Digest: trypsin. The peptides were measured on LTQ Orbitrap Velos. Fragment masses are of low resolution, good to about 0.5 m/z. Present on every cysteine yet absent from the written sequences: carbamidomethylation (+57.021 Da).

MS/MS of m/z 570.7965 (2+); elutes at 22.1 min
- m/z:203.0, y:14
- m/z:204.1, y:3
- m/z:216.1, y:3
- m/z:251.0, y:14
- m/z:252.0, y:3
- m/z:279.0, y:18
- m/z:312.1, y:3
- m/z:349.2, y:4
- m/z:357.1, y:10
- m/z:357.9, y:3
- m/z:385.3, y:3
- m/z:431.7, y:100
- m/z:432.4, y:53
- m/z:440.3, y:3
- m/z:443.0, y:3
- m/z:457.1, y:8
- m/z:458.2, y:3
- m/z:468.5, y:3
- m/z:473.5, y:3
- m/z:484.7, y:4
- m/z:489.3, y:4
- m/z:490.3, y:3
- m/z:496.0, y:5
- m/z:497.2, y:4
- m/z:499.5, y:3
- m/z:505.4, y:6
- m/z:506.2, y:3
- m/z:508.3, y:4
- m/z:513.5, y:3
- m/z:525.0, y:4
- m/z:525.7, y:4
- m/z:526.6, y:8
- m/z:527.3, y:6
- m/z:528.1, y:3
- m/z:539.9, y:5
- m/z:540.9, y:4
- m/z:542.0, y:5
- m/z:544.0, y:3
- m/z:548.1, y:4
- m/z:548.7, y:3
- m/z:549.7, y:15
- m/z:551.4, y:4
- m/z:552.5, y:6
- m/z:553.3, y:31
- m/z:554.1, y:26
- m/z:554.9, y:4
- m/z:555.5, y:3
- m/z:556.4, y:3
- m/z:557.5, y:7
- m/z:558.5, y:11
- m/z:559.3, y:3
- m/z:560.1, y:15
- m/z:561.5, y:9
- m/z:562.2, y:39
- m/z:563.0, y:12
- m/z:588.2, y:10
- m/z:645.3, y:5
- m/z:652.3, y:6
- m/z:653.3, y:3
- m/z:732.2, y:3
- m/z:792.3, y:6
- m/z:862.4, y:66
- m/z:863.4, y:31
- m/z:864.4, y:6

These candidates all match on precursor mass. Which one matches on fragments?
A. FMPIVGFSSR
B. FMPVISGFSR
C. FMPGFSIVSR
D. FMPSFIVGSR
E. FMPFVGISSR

A, i.e. FMPIVGFSSR.

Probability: 99%
Annotation:
a2: 251.0
b2: 279.0
y3: 349.2
y8²⁺: 431.7
b4: 489.3
y5: 553.3
parent-H2O²⁺: 561.5
b5: 588.2
b6: 645.3
y6: 652.3
y6 iso1: 653.3
b7: 792.3
y8: 862.4
y8 iso1: 863.4